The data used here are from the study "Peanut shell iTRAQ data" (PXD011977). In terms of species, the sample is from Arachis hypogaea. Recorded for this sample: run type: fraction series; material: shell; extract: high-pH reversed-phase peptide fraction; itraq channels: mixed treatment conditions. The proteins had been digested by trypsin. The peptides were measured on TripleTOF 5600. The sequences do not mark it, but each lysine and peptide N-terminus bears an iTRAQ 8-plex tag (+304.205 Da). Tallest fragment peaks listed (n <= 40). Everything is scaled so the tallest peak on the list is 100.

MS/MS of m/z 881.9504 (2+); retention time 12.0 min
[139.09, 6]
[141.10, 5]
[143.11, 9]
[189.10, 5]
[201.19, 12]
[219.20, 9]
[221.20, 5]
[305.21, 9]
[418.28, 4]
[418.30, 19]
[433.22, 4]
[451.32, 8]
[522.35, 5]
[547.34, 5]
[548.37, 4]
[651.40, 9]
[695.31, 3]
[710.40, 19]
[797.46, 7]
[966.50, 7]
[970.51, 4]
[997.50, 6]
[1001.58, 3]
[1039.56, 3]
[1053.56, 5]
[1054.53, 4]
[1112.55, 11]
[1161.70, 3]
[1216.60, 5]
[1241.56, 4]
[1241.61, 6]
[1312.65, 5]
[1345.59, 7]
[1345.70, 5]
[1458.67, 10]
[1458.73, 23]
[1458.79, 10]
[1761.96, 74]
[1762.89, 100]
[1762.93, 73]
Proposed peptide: LEYSAEDEAK
Certainty: 99%
Modified residues: only the fixed ones; Calculated monoisotopic mass: 1761.9246 Da; Error: -21.8 ppm; Share of listed intensity explained: 35%; Measured neutral mass: 1761.886 Da; Order not fixed by the main ion series: A5-E6
Fragment matches: [(1762.93, "precursor+"), (418.30, "b1+"), (710.40, "b3+"), (1112.55, "b7+"), (305.21, "whole tag"), (651.40, "y3+"), (451.32, "y1+"), (966.50, "y6+"), (997.50, "b6+"), (547.34, "b2+"), (522.35, "y2+"), (1216.60, "y8+"), (1241.56, "b8+")]